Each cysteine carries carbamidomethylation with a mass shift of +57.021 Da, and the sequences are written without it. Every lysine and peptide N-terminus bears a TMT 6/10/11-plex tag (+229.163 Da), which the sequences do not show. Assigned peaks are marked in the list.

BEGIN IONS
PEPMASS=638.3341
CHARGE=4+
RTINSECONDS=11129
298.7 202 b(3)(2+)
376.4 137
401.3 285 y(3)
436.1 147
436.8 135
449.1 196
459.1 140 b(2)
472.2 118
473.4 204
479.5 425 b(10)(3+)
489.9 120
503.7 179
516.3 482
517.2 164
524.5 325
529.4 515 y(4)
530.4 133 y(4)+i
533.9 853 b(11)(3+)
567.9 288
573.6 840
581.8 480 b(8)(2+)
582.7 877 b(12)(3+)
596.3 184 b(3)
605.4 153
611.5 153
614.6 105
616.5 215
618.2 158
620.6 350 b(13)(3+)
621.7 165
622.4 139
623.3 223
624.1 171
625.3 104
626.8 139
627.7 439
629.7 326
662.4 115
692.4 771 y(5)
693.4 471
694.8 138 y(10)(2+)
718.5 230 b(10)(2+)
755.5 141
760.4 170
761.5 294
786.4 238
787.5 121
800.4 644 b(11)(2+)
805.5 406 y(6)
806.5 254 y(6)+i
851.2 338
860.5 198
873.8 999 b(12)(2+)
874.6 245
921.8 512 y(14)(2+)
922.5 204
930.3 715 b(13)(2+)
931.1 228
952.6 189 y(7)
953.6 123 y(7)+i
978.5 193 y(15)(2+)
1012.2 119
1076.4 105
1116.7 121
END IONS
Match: TQHLSNDHICYFLYQILR
Certainty: almost certain, 99%
Precursor mass error: +0.8 ppm; Share of listed intensity explained: 52%; Cleavages seen: 10 of 17; From protein: Mitogen-activated protein kinase 1 (MAPK1, P28482); Location: 118-135; Organism: Homo sapiens

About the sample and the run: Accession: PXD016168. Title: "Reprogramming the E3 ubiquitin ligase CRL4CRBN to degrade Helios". Sample origin: Homo sapiens. Sample conditions: run type: fraction series; strain: Jurkat; material: cells; health: T-cell acute lymphoblastic leukemia cell line; time: 4 hours; tmt channels: vehicle (DMSO) x3, ALV1 1 µM, ALV2 1 µM; fraction: 23. The sample was digested using trypsin. Recorded with CID fragmentation (instrument: Orbitrap Fusion Lumos). Fragments were measured at unit resolution, so match them within 0.5 m/z.